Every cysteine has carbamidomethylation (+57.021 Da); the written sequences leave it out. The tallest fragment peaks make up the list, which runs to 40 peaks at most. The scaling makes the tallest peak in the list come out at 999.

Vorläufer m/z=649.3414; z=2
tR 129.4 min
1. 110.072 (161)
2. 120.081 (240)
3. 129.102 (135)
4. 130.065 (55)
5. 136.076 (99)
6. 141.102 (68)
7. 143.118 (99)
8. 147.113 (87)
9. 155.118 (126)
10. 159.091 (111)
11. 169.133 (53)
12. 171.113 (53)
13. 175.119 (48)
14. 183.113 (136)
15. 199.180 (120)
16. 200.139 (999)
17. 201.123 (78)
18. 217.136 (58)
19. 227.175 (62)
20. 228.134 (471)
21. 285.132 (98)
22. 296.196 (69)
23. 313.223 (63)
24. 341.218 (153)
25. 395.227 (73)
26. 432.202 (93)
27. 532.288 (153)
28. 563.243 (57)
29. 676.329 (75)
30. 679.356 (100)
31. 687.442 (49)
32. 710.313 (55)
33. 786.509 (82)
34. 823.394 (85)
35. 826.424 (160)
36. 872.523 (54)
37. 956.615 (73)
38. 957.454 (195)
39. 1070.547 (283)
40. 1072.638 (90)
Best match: NILMFFHFTK
Reliability: confident, 99%
Monoisotopic mass: 1296.6689 Da
Error: -0.5 ppm
Backbone bonds with an ion: 7 of 9
Protein match: UDP-glucuronosyltransferase 3A1 (Ugt3a1, Q3UP75)
Position in protein: 203-212
Order taken from the database: N1-I2, F8-T9
Ions assigned: imm(H) (110.072); imm(F) (120.081); y1-H2O (129.102); y1 (147.113); internal IL-CO (199.180); a2 (200.139); internal IL (227.175); b2 (228.134); a3 (313.223); b3 (341.218); y3 (395.227); internal FFH (432.202); y4 (532.288); internal MFFH (563.243); y5 (679.356); y6 (826.424); y8 (1070.547)

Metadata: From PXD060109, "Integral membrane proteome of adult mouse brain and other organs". The sample was obtained from Mus musculus. Recorded for this sample: genotype: wild type; material: kidney; extract: integral membrane fraction (carbonate-extracted); time: adult. Enzyme: trypsin.